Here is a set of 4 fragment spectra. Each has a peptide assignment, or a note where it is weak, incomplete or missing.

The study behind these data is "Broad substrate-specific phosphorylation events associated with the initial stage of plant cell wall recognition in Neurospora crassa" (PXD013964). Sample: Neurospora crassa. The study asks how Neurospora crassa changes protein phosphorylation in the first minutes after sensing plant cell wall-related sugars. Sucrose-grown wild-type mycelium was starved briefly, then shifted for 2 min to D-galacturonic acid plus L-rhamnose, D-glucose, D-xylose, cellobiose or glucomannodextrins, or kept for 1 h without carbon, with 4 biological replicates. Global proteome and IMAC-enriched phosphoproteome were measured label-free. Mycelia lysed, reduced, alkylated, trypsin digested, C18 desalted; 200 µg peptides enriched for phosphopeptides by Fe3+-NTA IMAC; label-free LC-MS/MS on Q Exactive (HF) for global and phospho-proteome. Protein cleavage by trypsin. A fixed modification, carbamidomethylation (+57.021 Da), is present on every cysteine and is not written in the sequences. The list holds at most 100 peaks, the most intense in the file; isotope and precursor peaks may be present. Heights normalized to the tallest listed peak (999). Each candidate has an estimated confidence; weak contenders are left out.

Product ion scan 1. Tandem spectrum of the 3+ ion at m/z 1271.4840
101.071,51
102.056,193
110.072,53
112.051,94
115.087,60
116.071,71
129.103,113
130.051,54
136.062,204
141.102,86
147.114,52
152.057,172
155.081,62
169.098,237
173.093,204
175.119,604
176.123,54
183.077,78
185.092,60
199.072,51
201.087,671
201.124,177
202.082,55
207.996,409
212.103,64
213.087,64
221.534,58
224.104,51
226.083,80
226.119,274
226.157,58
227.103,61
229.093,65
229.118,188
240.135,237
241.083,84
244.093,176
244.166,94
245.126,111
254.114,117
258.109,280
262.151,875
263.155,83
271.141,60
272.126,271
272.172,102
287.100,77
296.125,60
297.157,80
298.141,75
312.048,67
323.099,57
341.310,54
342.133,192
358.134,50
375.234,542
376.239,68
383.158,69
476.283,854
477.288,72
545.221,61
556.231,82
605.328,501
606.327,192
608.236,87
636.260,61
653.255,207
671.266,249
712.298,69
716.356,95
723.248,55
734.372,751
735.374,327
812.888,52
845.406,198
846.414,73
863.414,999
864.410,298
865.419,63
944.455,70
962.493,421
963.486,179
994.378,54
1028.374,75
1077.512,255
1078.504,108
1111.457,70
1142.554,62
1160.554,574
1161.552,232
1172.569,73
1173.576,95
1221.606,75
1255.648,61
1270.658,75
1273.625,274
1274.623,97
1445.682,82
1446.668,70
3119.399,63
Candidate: EAAEGSGS[+79.9663]PEDVDNDNENENNGDIT[+79.9663]DVEEETLSR with an M+2 precursor [likely, 70%]; EAAEGSGS[+79.9663]PEDVDNDNENENN[+0.9840]GDIT[+79.9663]DVEEETLSR with an M+1 precursor [long shot, 15%]; none of these [long shot, 15%]
The extra dalton could be deamidation or an isotope peak.
Protein match: HMG box domain-containing protein (NCU07568, Q7S1Y5); Location: 183-216; Precursor neutral mass: 3811.430 Da (M+2 peak)
Annotated peaks for the first candidate: a1 102.056, a2 173.093, y1 175.119, y1 iso1 176.123, b2-H2O 183.077, b2 201.087, int(LS) 201.124, int(GSG) 202.082, int(NE-H2O) 226.083, int(PE) 227.103, int(NN) 229.093, int(DI) 229.118, int(NE) 244.093, y2-NH3 245.126, b3-H2O 254.114, int(AEG) 258.109, y2 262.151, y2 iso1 263.155, b3 272.126, int(NGD) 287.100, int(PED) 342.133, int(NEN) 358.134, y3 375.234, y3 iso1 376.239, b4-H2O 383.158, y4 476.283, y4 iso1 477.288, b6 545.221, int(PEDVD) 556.231, y5 605.328, y5 iso1 606.327, b8-H3PO4 671.266, y6-H2O 716.356, y6 734.372, y6 iso1 735.374, y7-H2O 845.406, y7-H2O iso1 846.414, y7 863.414, y7 iso1 864.410, y7 iso2 865.419, y8-H2O 944.455, y8 962.493, y9 1077.512, b12-H3PO4 1111.457, y10-H3PO4 1160.554, y10-H3PO4 iso1 1161.552, y11-H3PO4 1273.625, y11-H3PO4 iso1 1274.623, y13-H3PO4 1445.682

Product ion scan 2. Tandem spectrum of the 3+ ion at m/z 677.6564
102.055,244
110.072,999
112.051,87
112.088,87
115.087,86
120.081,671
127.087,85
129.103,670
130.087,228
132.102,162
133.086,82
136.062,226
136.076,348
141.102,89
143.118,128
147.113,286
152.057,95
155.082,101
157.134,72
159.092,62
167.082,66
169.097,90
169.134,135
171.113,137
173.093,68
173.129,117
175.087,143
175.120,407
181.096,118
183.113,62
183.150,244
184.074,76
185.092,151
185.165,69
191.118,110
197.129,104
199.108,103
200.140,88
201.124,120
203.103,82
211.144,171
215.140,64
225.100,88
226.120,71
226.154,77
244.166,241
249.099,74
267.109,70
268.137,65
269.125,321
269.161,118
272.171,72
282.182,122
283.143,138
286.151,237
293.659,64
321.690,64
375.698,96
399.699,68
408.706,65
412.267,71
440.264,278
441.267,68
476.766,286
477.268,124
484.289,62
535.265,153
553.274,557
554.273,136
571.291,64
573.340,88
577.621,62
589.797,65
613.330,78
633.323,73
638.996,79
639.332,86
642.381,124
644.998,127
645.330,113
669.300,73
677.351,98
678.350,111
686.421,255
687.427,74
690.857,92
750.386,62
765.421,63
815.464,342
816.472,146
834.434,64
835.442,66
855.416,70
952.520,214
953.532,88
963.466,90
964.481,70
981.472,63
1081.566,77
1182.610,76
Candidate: ERPST[+79.9663]PTTEHELRVDAL [likely, 65%]; ERPS[+79.9663]TPTTEHELRVDAL [long shot, 20%]; ERPSTPT[+79.9663]TEHELRVDAL [long shot, 10%]
Localization is not certain.
Protein match: Chitin synthase regulator 3 (NCU02351, V5IML5); Location: 162-178; Precursor neutral mass: 2029.947 Da
Annotated peaks for the first candidate: a1 102.055, imm. H 110.072, imm. R-NH3 112.088, y1 132.102, b2-H2O 268.137, b2-NH3 269.125, b2 286.151, y8^2+ 476.766, y8^2+ iso1 477.268, int(LRVD) 484.289, b5-H3PO4 553.274, b5-H3PO4 iso1 554.273, y5 573.340, y11-H2O^2+ 633.323, precursor-H3PO4^3+ 644.998, precursor-H3PO4^3+ iso1 645.330, y6 686.421, y6 iso1 687.427, y12^2+ 690.857, y7 815.464, y7 iso1 816.472, y8 952.520, y8 iso1 953.532, b9-H3PO4 981.472, y9 1081.566, y10 1182.610

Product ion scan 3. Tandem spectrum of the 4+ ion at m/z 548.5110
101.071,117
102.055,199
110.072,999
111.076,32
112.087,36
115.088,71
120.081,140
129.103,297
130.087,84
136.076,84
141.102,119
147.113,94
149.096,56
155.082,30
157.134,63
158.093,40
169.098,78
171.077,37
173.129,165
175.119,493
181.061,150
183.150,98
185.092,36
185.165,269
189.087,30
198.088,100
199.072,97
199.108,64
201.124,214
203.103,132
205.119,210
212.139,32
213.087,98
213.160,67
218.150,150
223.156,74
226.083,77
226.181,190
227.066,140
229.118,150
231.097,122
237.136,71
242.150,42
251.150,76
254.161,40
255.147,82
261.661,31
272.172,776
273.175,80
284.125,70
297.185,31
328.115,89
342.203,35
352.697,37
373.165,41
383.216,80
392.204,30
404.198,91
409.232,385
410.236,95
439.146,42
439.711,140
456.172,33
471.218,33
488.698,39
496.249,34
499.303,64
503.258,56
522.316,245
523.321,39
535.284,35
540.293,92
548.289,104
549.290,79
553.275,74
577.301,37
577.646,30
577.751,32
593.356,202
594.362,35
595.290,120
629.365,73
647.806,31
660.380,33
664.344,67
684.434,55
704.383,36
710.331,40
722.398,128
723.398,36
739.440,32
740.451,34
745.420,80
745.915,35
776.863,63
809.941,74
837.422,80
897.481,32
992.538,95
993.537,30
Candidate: QDTEETVRKS[+79.9663]VDEALHPR with an M+1 precursor [very likely, 85%]; QDTEET[+79.9663]VRKSVDEALHPR with an M+1 precursor [long shot, 15%]
Localization is not certain.
Modified residues: phosphorylation on S10; Formula: C87H145N28O36P; Bonds covered: 7 of 17; Protein match: SH3 domain-containing protein (NCU07012, Q7S8D4); Location: 350-367; Precursor neutral mass: 2190.015 Da (M+1 peak); Order not shown by the fragments: Q1-V11
Annotated peaks for the first candidate: a1 101.071, imm. E 102.055, imm. H 110.072, imm. H iso1 111.076, imm. R-NH3 112.087, y1-NH3 158.093, int(TV-CO) 173.129, y1 175.119, int(TV) 201.124, int(TE-CO) 203.103, y3^2+ 205.119, int(TE-H2O) 213.087, int(LH-CO) 223.156, b2-H2O 226.083, b2-NH3 227.066, int(TE) 231.097, int(LH) 251.150, y2-H2O 254.161, y2-NH3 255.147, y4^2+ 261.661, y2 272.172, y2 iso1 273.175, b3-NH3 328.115, y6-H2O^2+ 352.697, y3-NH3 392.204, y3 409.232, y3 iso1 410.236, b4-H2O 456.172, b8-H2O^2+ 471.218, y9-H3PO4^2+ 503.258, y4 522.316, y4 iso1 523.321, y5 593.356, y5 iso1 594.362, y6-H2O 704.383, y6 722.398, y6 iso1 723.398, y13-H3PO4^2+ 745.420, y13-H3PO4^2+ iso1 745.915, y14-H3PO4^2+ 809.941, y7 837.422

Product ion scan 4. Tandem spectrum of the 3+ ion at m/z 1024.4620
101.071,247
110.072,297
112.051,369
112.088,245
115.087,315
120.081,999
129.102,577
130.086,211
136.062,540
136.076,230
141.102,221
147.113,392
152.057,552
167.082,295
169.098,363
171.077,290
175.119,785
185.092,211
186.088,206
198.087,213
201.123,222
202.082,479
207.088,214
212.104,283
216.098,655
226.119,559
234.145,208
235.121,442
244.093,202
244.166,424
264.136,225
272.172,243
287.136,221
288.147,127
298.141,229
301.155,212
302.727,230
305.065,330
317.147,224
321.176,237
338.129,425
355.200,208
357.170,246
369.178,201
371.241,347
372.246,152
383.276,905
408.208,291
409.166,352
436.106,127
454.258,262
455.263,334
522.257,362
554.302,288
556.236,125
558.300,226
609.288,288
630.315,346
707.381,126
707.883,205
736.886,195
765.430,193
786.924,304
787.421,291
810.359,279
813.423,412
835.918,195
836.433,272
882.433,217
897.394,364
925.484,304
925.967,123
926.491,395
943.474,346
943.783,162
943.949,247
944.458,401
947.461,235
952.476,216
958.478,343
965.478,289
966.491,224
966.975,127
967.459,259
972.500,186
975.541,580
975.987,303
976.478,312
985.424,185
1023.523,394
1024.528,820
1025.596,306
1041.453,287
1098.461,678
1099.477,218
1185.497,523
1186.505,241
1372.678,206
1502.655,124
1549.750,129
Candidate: LLRPSES[+79.9663]ATSFSNVTNTSGGSSSNSNSSSK with an M+1 precursor [toss-up, 45%]; LLRPS[+79.9663]ESATSFSNVTNTSGGSSSNSNSSSK with an M+1 precursor [long shot, 35%]; none of these [long shot, 20%]
Localization is not certain.
Precursor neutral mass: 3070.364 Da (M+1 peak)
Annotated peaks for the first candidate: imm. R-NH3 112.088, imm. F 120.081, y1-H2O 129.102, y1-NH3 130.086, y1 147.113, int(SGG) 202.082, y2 234.145, int(TNT) 317.147, y3 321.176, b3 383.276, y4 408.208, y5 522.257, y6 609.288, b7-H3PO4 765.430, y8 810.359, y9 897.394, y11 1041.453, y12 1098.461, y13 1185.497, y13 iso1 1186.505, b13-H3PO4 1372.678